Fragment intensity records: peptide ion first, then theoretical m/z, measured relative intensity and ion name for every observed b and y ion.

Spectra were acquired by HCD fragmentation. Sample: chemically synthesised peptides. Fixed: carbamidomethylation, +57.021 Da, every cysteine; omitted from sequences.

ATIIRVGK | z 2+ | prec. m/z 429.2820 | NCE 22
147.11  8.0% [y1]
173.09  46.0% [b2]
204.13  9.0% [y2]
286.18  5.0% [b3]
303.20  8.0% [y3]
343.24  100.0% [y6++]
356.23  2.0% [b7++]
393.76  71.0% [y7++]
399.26  5.0% [b4]
459.30  28.0% [y4]
555.36  11.0% [b5]
572.39  88.0% [y5]
654.43  7.0% [b6]
685.47  96.0% [y6]
711.45  11.0% [b7]
786.52  6.0% [y7]

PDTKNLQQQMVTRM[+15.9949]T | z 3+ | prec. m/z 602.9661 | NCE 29
120.07  26.7% [y1]
213.09  41.3% [b2]
267.10  6.7% [y2]
312.16  5.3% [y5++]
314.13  14.7% [b3]
399.21  21.3% [b7++]
423.20  14.7% [y3]
442.23  13.3% [b4]
463.24  37.3% [b8++]
505.74  6.7% [y8++]
524.25  78.7% [y4]
527.27  34.7% [b9++]
556.27  13.3% [b5]
592.79  9.3% [b10++]
623.32  100.0% [y5]
669.36  21.3% [b6]
747.38  9.3% [y12++]
754.36  96.0% [y6]
770.90  6.7% [b13++]
797.42  25.3% [b7]
797.91  28.0% [y13++]
844.42  6.7% [b14++]
855.42  30.7% [y14++]
882.42  56.0% [y7]
925.47  13.3% [b8]
1010.48  29.3% [y8]

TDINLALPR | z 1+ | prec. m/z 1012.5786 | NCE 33
175.12  10.0% [y1]
217.08  2.0% [b2]
272.17  21.0% [y2]
330.17  4.0% [b3]
385.26  5.0% [y3]
444.21  16.0% [b4]
456.29  4.0% [y4]
557.29  12.0% [b5]
569.38  5.0% [y5]
628.33  17.0% [b6]
683.42  3.0% [y6]
741.41  6.0% [b7]
796.50  100.0% [y7]
911.53  3.0% [y8]

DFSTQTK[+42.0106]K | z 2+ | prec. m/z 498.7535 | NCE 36
147.11  35.0% [y1]
263.10  44.0% [b2]
317.22  82.0% [y2]
324.19  2.0% [y5++]
350.13  7.0% [b3]
418.27  72.0% [y3]
546.32  20.0% [y4]
647.37  40.0% [y5]
734.40  100.0% [y6]

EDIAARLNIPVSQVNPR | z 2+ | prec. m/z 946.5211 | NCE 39
175.12  22.9% [y1]
245.08  39.4% [b2]
272.17  57.4% [y2]
358.16  26.2% [b3]
386.21  9.8% [y3]
429.20  14.8% [b4]
442.24  1.6% [b8++]
485.28  8.2% [y4]
498.78  3.3% [b9++]
500.24  6.6% [b5]
547.30  4.9% [b10++]
613.34  4.9% [y5]
656.34  14.8% [b6]
696.91  4.9% [y12++]
700.37  13.1% [y6]
732.43  4.9% [y13++]
767.94  6.6% [y14++]
769.42  1.6% [b7]
799.44  4.9% [y7]
824.49  100.0% [y15++]
882.00  8.2% [y16++]
883.46  19.7% [b8]
896.49  93.5% [y8]
996.55  36.1% [b9]
1009.58  18.0% [y9]
1123.62  29.5% [y10]
1192.67  8.2% [b11]
1236.71  26.2% [y11]
1279.70  6.6% [b12]
1407.76  6.6% [b13]
1506.83  1.6% [b14]
1620.87  8.2% [b15]

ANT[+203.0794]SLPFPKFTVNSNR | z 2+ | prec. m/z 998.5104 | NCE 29
175.12  2.0% [y1]
376.19  2.0% [y3]
490.24  5.0% [y4]
531.79  16.0% [y9++]
589.31  3.0% [y5]
605.32  1.0% [y10++]
653.85  44.0% [y11++]
690.35  7.0% [y6]
710.39  15.0% [y12++]
753.90  7.0% [b12++]
837.42  9.0% [y7]
965.52  2.0% [y8]
1062.57  41.0% [y9]
1209.64  7.0% [y10]
1306.67  100.0% [b10]
1419.77  5.0% [y12]
1506.78  2.0% [b12]

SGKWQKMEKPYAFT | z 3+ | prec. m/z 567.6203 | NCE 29
120.07  100.0% [y1]
145.06  8.0% [b2]
267.13  34.0% [y2]
273.16  16.0% [b3]
358.20  6.0% [b6++]
423.72  8.0% [b7++]
459.24  18.0% [b4]
488.24  8.0% [b8++]
552.29  16.0% [b9++]
557.78  6.0% [y9++]
587.29  16.0% [b5]
598.29  8.0% [y5]
682.34  20.0% [b11++]
714.85  10.0% [y11++]
715.39  18.0% [b6]
717.86  80.0% [b12++]
726.38  8.0% [y6]
791.40  70.0% [b13++]
846.43  6.0% [b7]
855.42  6.0% [y7]
975.47  12.0% [b8]
986.47  10.0% [y8]
1103.57  4.0% [b9]